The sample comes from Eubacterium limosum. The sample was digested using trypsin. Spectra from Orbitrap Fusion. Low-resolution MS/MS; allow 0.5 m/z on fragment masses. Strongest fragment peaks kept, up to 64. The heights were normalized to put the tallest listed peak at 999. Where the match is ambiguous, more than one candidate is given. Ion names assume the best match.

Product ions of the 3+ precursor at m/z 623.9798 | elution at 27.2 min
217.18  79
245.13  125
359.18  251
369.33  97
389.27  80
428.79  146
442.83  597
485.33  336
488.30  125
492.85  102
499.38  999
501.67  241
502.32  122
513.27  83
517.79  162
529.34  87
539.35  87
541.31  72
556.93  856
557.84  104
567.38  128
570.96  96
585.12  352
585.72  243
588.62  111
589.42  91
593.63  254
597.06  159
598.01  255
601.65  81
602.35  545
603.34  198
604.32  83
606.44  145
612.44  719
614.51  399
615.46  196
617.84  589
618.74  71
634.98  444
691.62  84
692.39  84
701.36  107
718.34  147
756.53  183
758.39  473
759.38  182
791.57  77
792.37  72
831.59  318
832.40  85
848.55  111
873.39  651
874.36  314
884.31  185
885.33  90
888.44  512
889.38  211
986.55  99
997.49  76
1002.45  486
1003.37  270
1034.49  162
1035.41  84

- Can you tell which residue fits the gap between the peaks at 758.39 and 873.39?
  Spacing 115.00 -> aspartate (D), residue mass 115.03.

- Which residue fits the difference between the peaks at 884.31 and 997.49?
  Observed difference: 113.18. Matching residue: leucine or isoleucine (L/I). Residue mass: 113.08.

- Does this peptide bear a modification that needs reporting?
  No modification to report.

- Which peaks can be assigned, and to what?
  {"y3": 359.18, "b6^2": 369.33, "b7^2": 442.83, "y4": 488.30, "b8^2": 499.38, "b9^2": 556.93, "y10^2": 567.38, "b10^2": 585.12, "y5": 602.35, "y5 M+1": 603.34, "b11^2": 634.98, "y6": 701.36, "b13^2": 756.53, "y7": 758.39, "y7 M+1": 759.38, "y14^2": 831.59, "b15^2": 848.55, "y8": 873.39, "y8 M+1": 874.36, "b7": 884.31, "b7 M+1": 885.33, "y9": 986.55, "b8": 997.49}

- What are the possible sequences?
  AHNREEFIDGVNEALR (almost certain, 99%)

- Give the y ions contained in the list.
  y3, y4, y5, y6, y7, y8, y9, y10 and y14.